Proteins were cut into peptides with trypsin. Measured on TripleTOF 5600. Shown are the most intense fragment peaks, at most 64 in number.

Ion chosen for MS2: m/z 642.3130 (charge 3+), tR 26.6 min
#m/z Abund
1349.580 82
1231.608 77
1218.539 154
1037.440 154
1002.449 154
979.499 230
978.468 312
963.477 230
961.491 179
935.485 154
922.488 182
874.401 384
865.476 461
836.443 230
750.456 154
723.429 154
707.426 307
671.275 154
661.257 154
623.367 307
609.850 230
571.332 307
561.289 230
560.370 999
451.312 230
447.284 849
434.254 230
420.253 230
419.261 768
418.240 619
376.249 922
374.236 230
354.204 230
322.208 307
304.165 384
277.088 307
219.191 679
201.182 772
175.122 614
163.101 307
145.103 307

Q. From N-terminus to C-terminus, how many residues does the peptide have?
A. Residue count: 14.

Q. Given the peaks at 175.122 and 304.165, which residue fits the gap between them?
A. Spacing 129.043 -> glutamate (E), residue mass 129.043.

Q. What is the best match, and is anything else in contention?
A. [iTRAQ8plex]-AALM[Oxidation]ESQGQQQEER
Match confidence: 99%

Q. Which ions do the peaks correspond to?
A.
b3	560.370
b1	376.249
b2	447.284
y1	175.122
y7	874.401
y2	304.165
b5	836.443
y8	1002.449
y10	1218.539

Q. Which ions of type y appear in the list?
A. y1, y2, y7, y8 and y10.